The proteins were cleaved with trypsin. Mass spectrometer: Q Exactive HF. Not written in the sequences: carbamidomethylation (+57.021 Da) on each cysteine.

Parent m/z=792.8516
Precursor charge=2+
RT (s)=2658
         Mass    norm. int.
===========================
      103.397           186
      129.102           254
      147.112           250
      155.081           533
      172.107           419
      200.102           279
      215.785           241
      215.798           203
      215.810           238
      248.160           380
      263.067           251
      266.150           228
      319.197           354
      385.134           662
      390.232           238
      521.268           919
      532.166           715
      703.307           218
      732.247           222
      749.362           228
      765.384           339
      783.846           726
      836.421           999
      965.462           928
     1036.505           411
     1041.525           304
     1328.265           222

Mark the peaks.
129.102 = y1-H2O | 147.112 = y1 | 172.107 = a2 | 200.102 = b2 | 248.160 = y2 | 263.067 = int(DM(+15.99)) | 319.197 = y3 | 385.134 = b4-NH3 | 390.232 = y4 | 532.166 = b5-NH3 | 732.247 = b7-NH3 | 765.384 = y7 | 783.846 = p-H2O^2+ | 836.421 = y8 | 965.462 = y9 | 1036.505 = y10

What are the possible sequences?
QASDM(+15.99)AEANFNAATK
Reliability: almost certain, 99%

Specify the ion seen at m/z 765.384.
It is y7 at m/z 765.384: the last 7 residues (NFNAATK), charge 1+.